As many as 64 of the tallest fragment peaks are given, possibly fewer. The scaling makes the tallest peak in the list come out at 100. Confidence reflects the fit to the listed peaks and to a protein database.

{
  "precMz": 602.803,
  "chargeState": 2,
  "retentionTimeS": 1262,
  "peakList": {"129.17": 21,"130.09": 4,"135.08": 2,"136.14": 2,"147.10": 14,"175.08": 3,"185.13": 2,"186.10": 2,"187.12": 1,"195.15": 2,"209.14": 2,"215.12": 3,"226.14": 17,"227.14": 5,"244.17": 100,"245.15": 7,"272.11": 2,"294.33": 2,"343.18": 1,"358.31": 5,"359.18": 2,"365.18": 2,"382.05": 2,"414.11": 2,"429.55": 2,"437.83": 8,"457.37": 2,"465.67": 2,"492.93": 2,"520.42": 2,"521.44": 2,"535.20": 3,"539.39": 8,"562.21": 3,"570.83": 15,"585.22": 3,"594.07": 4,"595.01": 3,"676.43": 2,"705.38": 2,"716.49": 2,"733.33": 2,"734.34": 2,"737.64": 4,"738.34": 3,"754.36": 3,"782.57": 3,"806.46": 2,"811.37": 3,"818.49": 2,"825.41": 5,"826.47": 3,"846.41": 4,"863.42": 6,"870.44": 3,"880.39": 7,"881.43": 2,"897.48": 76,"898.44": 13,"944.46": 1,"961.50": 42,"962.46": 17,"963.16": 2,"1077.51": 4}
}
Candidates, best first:
#1 RAM[Oxidation]ETAGLDPK, probable, 90%
PTMs: oxidation on M3
Monoisotopic mass: 1203.5918 Da
Matched intensity: 25%
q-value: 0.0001
Taxon: Mycolicibacterium smegmatis
Precursor neutral mass: 1203.591 Da
Stretches of unproven order: R1-G7, P10-K11
Interpreted peaks: 244.17 -> y2 | 227.14 -> y2-NH3 | 846.41 -> b8 | 130.09 -> y1-NH3 | 359.18 -> y3 | 733.33 -> b7

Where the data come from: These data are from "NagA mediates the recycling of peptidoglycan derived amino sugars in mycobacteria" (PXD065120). Sample origin: Mycolicibacterium smegmatis. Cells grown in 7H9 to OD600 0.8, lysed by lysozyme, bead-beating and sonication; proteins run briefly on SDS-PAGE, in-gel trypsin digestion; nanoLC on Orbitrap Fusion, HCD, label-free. Recorded for this sample: material: whole cells; medium: Middlebrook 7H9; time: mid-exponential phase (OD600 0.8); genotype: nagA deletion mutant. The peptides come from proteins digested with trypsin. The peptides were measured on Orbitrap Fusion.